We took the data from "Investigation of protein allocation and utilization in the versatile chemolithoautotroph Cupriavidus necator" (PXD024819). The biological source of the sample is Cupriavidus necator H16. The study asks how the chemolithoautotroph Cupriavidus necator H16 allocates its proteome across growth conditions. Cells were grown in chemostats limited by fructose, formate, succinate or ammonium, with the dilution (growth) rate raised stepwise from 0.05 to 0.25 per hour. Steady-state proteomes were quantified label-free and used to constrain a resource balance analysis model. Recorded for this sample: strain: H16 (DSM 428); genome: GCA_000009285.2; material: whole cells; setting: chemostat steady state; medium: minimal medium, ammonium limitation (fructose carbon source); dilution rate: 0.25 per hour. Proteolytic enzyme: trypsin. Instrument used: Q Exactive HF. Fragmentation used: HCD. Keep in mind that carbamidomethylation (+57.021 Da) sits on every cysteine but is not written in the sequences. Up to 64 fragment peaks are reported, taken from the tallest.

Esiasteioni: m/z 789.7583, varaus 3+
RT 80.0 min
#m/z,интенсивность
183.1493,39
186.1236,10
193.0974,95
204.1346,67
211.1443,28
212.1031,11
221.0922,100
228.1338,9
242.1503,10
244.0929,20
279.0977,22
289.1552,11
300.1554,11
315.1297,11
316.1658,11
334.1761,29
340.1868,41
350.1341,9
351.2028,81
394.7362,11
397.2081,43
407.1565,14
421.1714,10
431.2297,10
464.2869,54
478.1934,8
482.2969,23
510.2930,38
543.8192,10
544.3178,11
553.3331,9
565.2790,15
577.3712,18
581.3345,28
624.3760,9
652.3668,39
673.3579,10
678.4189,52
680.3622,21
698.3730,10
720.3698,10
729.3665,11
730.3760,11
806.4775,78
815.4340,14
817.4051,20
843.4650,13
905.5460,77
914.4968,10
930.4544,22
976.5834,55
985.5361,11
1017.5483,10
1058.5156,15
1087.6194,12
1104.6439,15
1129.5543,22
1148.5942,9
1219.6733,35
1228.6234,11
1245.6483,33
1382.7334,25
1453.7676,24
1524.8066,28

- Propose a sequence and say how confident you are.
  GYLPIEGIAAYDQAVQTLLFGK, probability 99%

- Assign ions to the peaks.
  221.0922	b2
193.0974	a2
351.2028	y3
806.4775	y7
905.5460	y8
204.1346	y2
976.5834	y9
464.2869	y4
678.4189	y6
397.2081	internal PIEG
340.1868	internal PIE
183.1493	internal LP-CO
510.2930	internal PIEGI
1219.6733	y11
334.1761	b3
211.1443	internal LP
1524.8066	y14
1382.7334	y12
1453.7676	y13
279.0977	internal YD
244.0929	internal DQ
577.3712	y5
1104.6439	y10
407.1565	internal YDQ
843.4650	b8
1087.6194	y10-NH3
394.7362	y7-H2O²⁺
730.3760	b7
316.1658	b3-H2O
544.3178	b5
300.1554	internal IEG
315.1297	internal DQA
985.5361	b10
186.1236	y2-H2O
421.1714	internal AAYD
914.4968	b9
431.2297	b4
1017.5483	y19²⁺
543.8192	y10-H2O²⁺
242.1503	internal GIA
673.3579	b6
1148.5942	b11
228.1338	internal VQ
350.1341	internal AYD
478.1934	internal AYDQ

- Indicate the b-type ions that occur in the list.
  b2, b3, b4, b5, b6, b7, b8, b9, b10 and b11.